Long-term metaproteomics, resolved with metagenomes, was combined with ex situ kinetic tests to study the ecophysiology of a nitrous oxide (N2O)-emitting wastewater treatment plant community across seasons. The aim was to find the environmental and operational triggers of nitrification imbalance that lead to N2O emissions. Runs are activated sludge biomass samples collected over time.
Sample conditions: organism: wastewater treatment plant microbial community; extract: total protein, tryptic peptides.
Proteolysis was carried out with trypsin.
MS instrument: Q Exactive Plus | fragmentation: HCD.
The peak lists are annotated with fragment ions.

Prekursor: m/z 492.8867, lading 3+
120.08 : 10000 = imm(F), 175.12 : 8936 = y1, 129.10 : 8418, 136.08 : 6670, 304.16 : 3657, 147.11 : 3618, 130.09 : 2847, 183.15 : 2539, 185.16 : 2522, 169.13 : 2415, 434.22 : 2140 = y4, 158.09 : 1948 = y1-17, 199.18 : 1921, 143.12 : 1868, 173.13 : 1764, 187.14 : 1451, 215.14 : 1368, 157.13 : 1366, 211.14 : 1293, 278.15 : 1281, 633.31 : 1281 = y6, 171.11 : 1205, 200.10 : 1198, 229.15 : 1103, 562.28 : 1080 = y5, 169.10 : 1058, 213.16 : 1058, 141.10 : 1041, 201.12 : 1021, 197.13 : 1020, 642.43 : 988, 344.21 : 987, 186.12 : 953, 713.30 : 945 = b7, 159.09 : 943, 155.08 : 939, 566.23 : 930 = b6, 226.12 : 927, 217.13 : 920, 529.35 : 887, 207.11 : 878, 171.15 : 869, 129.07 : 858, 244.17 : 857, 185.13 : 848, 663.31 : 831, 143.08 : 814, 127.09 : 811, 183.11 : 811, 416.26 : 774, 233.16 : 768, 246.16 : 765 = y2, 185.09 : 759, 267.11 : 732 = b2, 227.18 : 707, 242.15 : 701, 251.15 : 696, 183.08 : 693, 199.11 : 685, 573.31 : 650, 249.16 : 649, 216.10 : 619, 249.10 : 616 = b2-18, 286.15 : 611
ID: HEQGGGFMAQGMAR
Match confidence: 99%
Modified residues: none; Molecular formula: C60H93N21O19S2; Calculated mass: 1475.6398 Da; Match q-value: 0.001; Source protein: Acetolactate synthase (ACCUM_2863, A0A5S4EQJ8); Residues: 67-80; Precursor neutral mass: 1475.638 Da; Residues whose order the peaks leave open: H1-E2, Q3-G6, G11-M12